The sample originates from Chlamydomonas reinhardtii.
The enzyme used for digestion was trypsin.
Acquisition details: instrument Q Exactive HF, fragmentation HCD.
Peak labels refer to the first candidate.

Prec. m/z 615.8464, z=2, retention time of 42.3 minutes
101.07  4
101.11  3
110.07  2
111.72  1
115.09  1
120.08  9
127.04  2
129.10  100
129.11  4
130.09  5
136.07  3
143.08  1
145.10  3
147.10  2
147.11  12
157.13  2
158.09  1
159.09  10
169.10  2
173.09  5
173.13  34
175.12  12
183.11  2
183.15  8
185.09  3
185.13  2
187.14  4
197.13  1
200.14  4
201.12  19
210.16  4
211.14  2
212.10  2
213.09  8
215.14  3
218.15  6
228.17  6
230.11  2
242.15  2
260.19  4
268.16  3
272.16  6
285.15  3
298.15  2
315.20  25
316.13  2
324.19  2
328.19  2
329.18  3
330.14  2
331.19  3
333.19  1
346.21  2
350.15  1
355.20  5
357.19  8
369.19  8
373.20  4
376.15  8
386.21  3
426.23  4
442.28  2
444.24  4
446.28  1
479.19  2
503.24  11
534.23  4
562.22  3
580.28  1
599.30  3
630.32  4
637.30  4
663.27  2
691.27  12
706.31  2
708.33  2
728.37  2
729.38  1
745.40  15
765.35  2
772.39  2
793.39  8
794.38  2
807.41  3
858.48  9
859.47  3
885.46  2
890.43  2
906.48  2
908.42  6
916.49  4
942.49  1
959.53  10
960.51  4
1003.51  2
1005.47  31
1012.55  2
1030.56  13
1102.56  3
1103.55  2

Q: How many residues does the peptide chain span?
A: 11 amino acid residues.

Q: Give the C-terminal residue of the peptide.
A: That is arginine (R).

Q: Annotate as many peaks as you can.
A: y1 +R 175.12, y6 745.40, y7 +L 858.48, y8 +T 959.53, y9 +A 1030.56, b2 +SI 201.12, b3 +A 272.16, y1-17 158.09, y6-17 728.37, y9-18 1012.55, b2-18 183.11, b4-18 355.20, a2 173.13, internal LQS 329.18, internal QSN 330.14, imm. Q 101.07

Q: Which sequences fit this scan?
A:
  SIATLQSNQLR | near certain, 99%
Probable co-eluting peptide: KVPDYWEPAK [z=2] - y1 147.11, y2 218.15, b2 228.17, y3 315.20, y6 793.39, y7 908.42, y8 1005.47